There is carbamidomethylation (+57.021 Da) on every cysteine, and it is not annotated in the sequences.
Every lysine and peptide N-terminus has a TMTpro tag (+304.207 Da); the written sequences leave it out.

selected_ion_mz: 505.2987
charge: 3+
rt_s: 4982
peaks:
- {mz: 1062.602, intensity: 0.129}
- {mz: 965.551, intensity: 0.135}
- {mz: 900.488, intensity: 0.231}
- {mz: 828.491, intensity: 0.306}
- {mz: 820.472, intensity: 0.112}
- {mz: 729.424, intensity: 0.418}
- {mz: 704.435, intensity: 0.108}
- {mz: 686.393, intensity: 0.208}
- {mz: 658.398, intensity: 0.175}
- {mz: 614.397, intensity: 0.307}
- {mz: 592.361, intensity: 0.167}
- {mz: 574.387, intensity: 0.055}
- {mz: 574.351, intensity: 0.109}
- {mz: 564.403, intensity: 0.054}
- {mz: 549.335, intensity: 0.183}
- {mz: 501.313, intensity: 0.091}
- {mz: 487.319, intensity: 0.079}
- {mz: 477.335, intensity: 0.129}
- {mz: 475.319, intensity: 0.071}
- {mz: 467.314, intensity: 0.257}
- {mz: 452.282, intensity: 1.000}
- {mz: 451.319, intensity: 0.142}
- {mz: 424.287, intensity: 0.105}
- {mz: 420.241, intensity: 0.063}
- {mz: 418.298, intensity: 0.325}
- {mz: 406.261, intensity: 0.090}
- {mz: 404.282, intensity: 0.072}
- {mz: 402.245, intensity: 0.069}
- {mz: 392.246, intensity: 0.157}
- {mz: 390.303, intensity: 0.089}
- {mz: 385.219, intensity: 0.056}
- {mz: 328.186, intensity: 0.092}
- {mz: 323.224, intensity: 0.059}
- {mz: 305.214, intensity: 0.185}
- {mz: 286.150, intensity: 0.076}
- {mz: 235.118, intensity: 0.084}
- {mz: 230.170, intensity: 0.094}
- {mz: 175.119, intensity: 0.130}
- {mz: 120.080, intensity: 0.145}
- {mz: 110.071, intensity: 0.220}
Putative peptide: FPHVDLVVQR
Reliability: firm, 99%
Other possibilities: none
Mods: only the fixed ones; Calculated monoisotopic mass: 1512.8737 Da; Share of listed intensity explained: 66%; Bonds covered: 8 of 9; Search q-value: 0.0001; Protein match: Protein Niban 1 (Niban1, Q3UW53); Position in protein: 428-437; Neutral mass: 1512.874 Da
Identified fragments: 452.28 = b1 | 729.42 = y6 | 614.40 = y5 | 828.49 = y7 | 900.49 = b5 | 110.07 = imm H | 686.39 = b3 | 305.21 = intact tag | 549.34 = b2 | 658.40 = a3 | 120.08 = imm F | 965.55 = y8 | 175.12 = y1 | 1062.60 = y9 | 424.29 = a1 | 328.19 = int VDL | 501.31 = y4 | 235.12 = int PH | 286.15 = y2-NH3 | 402.25 = y3 | 385.22 = y3-NH3

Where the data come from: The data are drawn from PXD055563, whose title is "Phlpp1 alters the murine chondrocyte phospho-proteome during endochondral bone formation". The biological material was derived from Mus musculus. The enzyme used for digestion was trypsin. Instrument of acquisition: Orbitrap Fusion Lumos.